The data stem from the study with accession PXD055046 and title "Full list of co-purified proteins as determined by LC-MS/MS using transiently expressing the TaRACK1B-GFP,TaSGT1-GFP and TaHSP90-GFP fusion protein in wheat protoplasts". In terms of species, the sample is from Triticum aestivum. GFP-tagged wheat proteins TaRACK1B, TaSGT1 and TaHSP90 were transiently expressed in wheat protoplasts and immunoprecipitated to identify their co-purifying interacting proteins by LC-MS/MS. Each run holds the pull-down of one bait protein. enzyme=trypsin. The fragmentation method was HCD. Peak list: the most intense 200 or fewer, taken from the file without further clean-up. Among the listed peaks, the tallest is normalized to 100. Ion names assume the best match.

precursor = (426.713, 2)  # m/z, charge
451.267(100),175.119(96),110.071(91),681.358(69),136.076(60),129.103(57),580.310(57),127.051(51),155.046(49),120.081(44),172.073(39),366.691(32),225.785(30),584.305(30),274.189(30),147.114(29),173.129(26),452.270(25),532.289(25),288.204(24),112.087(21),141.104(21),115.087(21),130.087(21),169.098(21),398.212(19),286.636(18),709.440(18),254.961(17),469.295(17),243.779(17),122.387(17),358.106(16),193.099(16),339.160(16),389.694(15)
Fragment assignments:
y1 +R 175.119
y2 +L 288.204
y3 +Y 451.267
y4 +E 580.310
y5 +T 681.358
b2 +GN 172.073
y6-NH3^2 389.694
b2-NH3 155.046
imm R-NH3 112.087
imm Y 136.076
y3 M+1 452.270
Hits:
1. GNTEYLR (firm)
Mods: none | Elemental formula: C36H57N11O13 | Monoisotopic mass: 851.4137 Da | Bond coverage: 5 of 6